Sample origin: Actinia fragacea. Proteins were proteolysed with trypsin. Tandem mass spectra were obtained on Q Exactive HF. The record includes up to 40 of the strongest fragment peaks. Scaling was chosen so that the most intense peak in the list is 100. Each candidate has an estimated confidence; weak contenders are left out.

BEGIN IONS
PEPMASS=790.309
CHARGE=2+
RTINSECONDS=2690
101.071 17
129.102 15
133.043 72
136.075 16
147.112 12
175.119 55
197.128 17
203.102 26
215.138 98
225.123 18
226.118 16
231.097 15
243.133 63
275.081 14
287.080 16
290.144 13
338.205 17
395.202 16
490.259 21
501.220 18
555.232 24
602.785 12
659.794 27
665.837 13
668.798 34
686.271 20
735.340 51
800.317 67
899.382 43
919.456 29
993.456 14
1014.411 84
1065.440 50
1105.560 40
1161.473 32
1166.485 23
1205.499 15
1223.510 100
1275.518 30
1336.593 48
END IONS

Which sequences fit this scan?
GSC[Carbamidomethyl]NFDVNMC[Carbamidomethyl]GYR
Estimated confidence: confident

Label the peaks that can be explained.
175.12 = y1; 395.20 = y3; 555.23 = y4; 686.27 = y5; 800.32 = y6; 899.38 = y7; 1014.41 = y8; 1161.47 = y9; 1275.52 = y10; 287.08 = b3-H2O; 133.04 = C(cam) immonium; 136.08 = Y immonium